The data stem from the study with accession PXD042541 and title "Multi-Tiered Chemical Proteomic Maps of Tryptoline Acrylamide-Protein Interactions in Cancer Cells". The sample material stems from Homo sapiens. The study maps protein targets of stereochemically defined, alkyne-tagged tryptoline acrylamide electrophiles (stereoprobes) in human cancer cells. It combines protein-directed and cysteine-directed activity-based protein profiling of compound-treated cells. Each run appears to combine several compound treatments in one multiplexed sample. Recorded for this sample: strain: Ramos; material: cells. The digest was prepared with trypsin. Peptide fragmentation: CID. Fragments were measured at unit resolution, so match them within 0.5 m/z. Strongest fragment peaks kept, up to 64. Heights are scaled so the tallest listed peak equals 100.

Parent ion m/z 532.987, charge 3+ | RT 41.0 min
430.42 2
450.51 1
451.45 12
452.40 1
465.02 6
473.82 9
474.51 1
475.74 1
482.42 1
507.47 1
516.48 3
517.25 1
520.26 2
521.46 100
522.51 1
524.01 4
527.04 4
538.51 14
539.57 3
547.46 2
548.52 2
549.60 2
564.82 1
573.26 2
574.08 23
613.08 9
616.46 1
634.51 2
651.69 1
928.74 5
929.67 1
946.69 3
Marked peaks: 451.45 is y1 | 538.51 is y2 | 430.42 is b6 2+ | 574.08 is b9 2+ | 928.74 is b7-H2O | 465.02 is b7-H2O 2+ | 521.46 is b8-H2O 2+ or y2-NH3 | 452.40 is y1 13C | 539.57 is y2 13C | 929.67 is b7-H2O 13C
Peptide matches:
* [TMTpro]-ELSPAGSISK[TMTpro], probability 98%
Monoisotopic mass: 1595.9380 Da
Explained intensity: 75%
Backbone bonds with an ion: 3 of 9
Protein: Poly(A)-specific ribonuclease PARN (PARN, O95453)
Protein positions: 617-626
Protein's organism: Homo sapiens